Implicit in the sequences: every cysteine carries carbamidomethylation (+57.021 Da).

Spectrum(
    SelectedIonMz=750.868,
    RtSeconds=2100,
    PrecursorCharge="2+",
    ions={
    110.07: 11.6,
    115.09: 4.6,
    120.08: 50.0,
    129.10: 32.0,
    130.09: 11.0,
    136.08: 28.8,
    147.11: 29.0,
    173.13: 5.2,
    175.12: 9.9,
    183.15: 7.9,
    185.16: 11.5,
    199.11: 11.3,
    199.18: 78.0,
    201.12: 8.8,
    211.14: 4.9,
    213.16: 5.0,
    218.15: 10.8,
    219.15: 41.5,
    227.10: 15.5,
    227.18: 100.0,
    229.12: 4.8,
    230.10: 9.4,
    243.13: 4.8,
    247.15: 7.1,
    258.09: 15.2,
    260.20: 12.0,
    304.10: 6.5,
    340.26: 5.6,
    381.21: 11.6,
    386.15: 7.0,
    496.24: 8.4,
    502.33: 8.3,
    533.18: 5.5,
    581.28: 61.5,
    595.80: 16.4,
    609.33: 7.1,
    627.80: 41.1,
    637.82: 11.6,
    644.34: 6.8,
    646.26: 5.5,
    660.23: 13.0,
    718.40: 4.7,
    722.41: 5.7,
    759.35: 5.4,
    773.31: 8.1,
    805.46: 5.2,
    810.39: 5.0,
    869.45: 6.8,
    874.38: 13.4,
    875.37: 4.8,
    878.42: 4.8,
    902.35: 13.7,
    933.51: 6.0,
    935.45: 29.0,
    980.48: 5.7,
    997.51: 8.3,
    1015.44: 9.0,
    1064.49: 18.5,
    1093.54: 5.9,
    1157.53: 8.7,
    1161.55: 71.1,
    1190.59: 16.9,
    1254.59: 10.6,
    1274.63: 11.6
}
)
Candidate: FVPCQM(+15.99)LLDYAK (near certain)
Molecular formula: C68H105N15O19S2 | Calculated monoisotopic mass: 1499.7153 Da | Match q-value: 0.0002 | Precursor neutral mass: 1499.721 Da
Peak annotations:
y1 147.11
y2 218.15
y3 381.21
y4 496.24
y5 609.33
y6 722.41
y7 869.45
y8 997.51
y9 1157.53
y10 1254.59
y10++ 627.80
b2 247.15
y1-H2O 129.10
y1-NH3 130.09
y2-NH3 201.12
y8-CH4SO 933.51
y8-NH3 980.48
y9-CH4SO 1093.54
y10-CH4SO 1190.59
y10-CH4SO++ 595.80
b7-NH3 875.37
a2 219.15
internal-PCQ 386.15
internal-PCQM(+15.99)LL 759.35
immonium F 120.08
immonium Y 136.08
Probable second peptide in the scan: IILPEGCTDIELK, 2+, precursor 750.90. Ions: b2 227.18, y2 260.20, b3 340.26, y4 502.33, y6 718.40, y8 935.45, y9 1064.49, y10 1161.55, y11 1274.63

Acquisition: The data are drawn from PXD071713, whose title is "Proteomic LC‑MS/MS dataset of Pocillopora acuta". Source species: Pocillopora acuta. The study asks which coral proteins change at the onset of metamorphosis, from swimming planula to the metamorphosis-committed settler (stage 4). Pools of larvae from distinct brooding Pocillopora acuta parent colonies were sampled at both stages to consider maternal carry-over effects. Recorded for this sample: material: whole larvae (pool of 10); time: stage 4 settler. Enzyme used for proteolysis: trypsin. Instrument = Q Exactive HF; fragmentation = HCD.